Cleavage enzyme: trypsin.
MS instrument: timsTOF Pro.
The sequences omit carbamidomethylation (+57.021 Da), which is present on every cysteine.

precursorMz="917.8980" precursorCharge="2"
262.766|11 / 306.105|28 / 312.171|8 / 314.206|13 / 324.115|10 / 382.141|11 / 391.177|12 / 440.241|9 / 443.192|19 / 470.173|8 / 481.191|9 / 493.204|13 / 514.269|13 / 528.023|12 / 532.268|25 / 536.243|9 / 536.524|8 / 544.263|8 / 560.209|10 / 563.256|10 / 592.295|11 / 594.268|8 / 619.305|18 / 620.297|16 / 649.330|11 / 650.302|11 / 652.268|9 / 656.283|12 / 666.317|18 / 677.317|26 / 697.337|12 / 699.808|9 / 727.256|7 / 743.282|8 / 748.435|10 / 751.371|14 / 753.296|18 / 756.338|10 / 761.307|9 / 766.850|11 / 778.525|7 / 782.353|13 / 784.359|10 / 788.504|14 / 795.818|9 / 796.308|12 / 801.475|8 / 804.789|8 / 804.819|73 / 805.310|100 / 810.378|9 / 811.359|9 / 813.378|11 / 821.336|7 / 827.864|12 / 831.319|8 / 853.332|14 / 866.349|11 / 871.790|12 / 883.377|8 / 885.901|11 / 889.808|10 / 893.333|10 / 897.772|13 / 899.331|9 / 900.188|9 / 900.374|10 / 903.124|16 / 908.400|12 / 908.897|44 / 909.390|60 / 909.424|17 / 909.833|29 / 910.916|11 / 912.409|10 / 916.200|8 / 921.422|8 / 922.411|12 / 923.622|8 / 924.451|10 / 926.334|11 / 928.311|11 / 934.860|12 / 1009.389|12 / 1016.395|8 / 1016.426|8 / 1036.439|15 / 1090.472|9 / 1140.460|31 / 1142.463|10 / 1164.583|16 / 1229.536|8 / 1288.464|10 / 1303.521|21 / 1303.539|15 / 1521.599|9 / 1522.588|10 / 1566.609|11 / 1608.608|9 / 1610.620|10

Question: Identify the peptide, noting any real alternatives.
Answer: LISW[+31.9898]YDNEYGYSHR
Match probability: 90%

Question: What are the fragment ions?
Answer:
mz,ion
619.305,y5
782.353,y6
1140.460,y9
1303.539,y10
652.268,y10(2+)
1521.599,y11
761.307,y11(2+)
1608.608,y12
804.819,y12(2+)
314.206,b3
532.268,b4
810.378,b6
544.263,y4-H2O
795.818,y12-H2O(2+)
796.308,y12-NH3(2+)
514.269,b4-H2O
677.317,b5-H2O
1036.439,b8-NH3
908.897,precursor-H2O(2+)
909.390,precursor-NH3(2+)

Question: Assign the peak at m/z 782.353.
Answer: The peak at m/z 782.353 is assigned to y6, which represents the last 6 residues (YGYSHR), charge 1+.

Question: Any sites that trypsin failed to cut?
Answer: Zero.